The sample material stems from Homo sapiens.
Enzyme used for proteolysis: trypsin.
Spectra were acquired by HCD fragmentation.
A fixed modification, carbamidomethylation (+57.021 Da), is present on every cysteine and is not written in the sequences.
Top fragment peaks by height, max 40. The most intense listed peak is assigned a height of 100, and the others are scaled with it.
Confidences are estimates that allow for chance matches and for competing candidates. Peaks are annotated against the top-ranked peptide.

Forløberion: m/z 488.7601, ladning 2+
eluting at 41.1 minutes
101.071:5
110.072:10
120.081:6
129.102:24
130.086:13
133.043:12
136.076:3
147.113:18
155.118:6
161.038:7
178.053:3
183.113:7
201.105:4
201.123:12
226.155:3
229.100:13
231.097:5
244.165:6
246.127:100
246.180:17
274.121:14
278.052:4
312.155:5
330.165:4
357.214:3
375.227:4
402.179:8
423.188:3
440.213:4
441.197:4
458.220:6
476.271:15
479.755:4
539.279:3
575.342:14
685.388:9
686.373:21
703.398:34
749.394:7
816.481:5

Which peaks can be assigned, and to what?
- 147.113: y1 +K
- 246.180: y2 +V
- 375.227: y3 +E
- 476.271: y4 +T
- 575.342: y5 +V
- 703.398: y6 +Q
- 816.481: y7 +I
- 274.121: b2 +CI
- 402.179: b3 +Q
- 129.102: y1-H2O
- 130.086: y1-NH3
- 357.214: y3-H2O
- 685.388: y6-H2O
- 686.373: y6-NH3
- 133.043: a1
- 246.127: a2
- 479.755: parent-H2O²⁺
- 183.113: internal VT-H2O
- 201.123: internal VT
- 231.097: internal TE
- 312.155: internal VTE-H2O
- 330.165: internal VTE
- 458.220: internal QVTE
- 101.071: Q immonium

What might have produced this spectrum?
CIQVTEVK
Confidence: 99%

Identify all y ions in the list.
y1, y2, y3, y4, y5, y6 and y7.

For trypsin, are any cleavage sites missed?
It has none.

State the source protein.
BAI1-associated protein 3 (BAIAP3, O94812), residues 258 to 265.

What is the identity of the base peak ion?
The peak at m/z 246.127 comes from a2, that is, the first 2 residues (CI), charge 1+, minus CO.